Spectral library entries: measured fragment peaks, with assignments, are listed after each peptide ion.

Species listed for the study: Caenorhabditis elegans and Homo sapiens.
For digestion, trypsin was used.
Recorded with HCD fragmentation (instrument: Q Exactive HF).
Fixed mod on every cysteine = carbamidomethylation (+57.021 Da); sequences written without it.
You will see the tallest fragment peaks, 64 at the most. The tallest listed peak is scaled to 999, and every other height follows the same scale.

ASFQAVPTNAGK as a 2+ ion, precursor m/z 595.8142
84.045 40 imm. Q-NH3
84.081 36 imm. K-NH3
86.097 46
101.072 108 imm. Q
110.072 24
120.081 877 imm. F
129.103 74 y1-H2O
130.086 33 y1-NH3
131.082 59 a2
147.113 62 y1
159.077 182 b2
165.102 175
171.113 42 int(AV)
175.119 22
182.092 29
186.088 27 int(NA)
186.124 25 y2-H2O
187.072 138
199.108 26 int(PT)
200.103 55 int(QA)
201.123 26
204.135 77 y2
207.113 109 int(SF-CO)
213.032 23
235.108 49 int(SF)
254.149 24
259.107 33
262.139 29
275.171 77 y3
276.135 297 int(FQ)
282.146 22
286.139 24
288.135 132 b3-H2O
294.161 52 y6^2
295.140 34 int(PTN-H2O)
299.172 42 int(QAV)
306.145 30 b3
313.151 97 int(PTN)
323.171 76
330.145 27
345.154 32 int(SFQ-H2O)
347.172 123 int(FQA)
356.192 26
363.166 50 int(SFQ)
372.187 28 y4-NH3
384.189 121 int(PTNA)
389.216 103 y4
416.193 48 b4-H2O
434.201 42 b4
434.240 53 y9-H2O^2
459.222 38
460.216 27
470.203 26
487.229 29 b5-H2O
490.260 56 y5
505.238 63 b5
569.303 79 y6-H2O
570.289 71 y6-NH3
587.315 999 y6
668.373 22 y7-H2O
686.384 205 y7
757.422 246 y8
868.453 86 y9-NH3
885.479 42 y9
Confidence: 0.99

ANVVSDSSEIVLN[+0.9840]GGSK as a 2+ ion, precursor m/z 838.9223
120.081 128
129.102 134 y1-H2O
130.086 83 y1-NH3
130.097 34
136.063 38
136.076 224
141.066 52
141.102 48
147.113 168 y1
152.057 46
155.081 46
158.093 51 a2
159.077 39
169.061 123 b2-NH3
169.097 90 int(VS-H2O)
171.113 53
171.149 75 int(VV-CO)
175.119 125
185.092 35
185.165 67
186.088 999 b2
186.125 35
187.108 50 int(VS)
187.145 62
197.129 45
199.143 41 int(VV)
199.181 70
201.124 54
215.140 39
240.135 109
257.161 137 a3
258.144 43
268.130 38 b3-NH3
282.182 59
285.156 659 b3
339.204 58
348.189 199 y4
356.228 37 a4
372.189 38
384.223 57 b4
443.214 36
444.211 68
463.215 421 y5
506.172 36
576.301 242 y6
619.257 56
675.366 140 y7
718.328 60
784.430 35
788.445 65 y8
792.018 42
806.417 54
818.372 58
824.043 198
824.376 277
824.714 70
1004.527 63 y10
1048.462 36
1091.552 93 y11
1206.578 87 y12
1275.650 34
1293.615 306 y13
1294.594 37
1392.691 113 y14
Confidence: 0.99